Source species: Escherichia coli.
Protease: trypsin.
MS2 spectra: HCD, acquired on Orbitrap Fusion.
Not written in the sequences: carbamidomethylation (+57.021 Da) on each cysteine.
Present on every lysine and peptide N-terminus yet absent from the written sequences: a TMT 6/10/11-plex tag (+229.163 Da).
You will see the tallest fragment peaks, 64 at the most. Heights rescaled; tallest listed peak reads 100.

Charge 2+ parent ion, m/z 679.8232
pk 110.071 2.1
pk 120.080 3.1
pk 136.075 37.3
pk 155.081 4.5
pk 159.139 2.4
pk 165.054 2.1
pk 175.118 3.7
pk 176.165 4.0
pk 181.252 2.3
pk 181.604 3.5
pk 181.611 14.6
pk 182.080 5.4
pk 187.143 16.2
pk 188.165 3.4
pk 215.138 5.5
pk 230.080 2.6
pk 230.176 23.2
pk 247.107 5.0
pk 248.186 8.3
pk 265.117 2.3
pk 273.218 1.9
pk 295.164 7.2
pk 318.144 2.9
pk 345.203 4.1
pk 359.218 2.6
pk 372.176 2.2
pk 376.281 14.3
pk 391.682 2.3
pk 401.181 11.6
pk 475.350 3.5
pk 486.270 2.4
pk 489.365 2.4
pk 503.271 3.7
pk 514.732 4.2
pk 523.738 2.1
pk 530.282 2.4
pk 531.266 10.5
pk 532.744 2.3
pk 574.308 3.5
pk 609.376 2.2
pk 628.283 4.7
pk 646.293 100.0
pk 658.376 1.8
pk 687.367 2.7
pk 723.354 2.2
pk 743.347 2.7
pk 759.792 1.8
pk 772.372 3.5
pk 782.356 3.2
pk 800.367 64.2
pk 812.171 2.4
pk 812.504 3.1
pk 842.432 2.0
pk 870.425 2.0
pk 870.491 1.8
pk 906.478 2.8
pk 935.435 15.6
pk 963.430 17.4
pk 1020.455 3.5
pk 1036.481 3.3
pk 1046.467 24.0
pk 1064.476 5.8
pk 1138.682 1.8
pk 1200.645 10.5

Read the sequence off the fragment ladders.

At charge 2+, a precursor m/z of 679.8232 gives a neutral mass of 1357.632 Da.

Stepping through the b ions from the N-terminus, beginning from a proton (1.007):
b1 345.203: +344.196 = D with the terminal +229.16
b? 531.266: +186.063 = maybe W, or A + D, or E + G; order not shown
b? 646.293: +115.027 = D
b? 743.347: +97.054 = P
b? 800.367: +57.020 = G
b? 963.430: +163.063 = Y
b? 1064.476: +101.046 = T
Step from the last b ion to MH+ less water: 276.15 = maybe L/I + Y; order not shown

Together the steps give D<gap 186.063>DPGYT<gap 276.15>, with each open stretch written as its mass.

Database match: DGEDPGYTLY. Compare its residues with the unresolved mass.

186.063 Da is GE, whose residues add up to 186.064.
276.15 Da is LY, whose residues add up to 276.147.
Total: 1357.624 Da calculated, 1357.632 Da from the precursor.

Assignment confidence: very high
Explained peaks: b4 646.29, b6 800.37, imm Y 136.08, b8-H2O 1046.47, b7 963.43, int TL-CO 187.14, a7 935.44, b3 531.27, y2 295.16, b8 1064.48, int TL 215.14, y1 182.08, int YT-H2O 247.11, b4-H2O 628.28, int PG 155.08, b1 345.20, a3 503.27, a6 772.37, a8 1036.48, b6-H2O 782.36, b5 743.35, int YT 265.12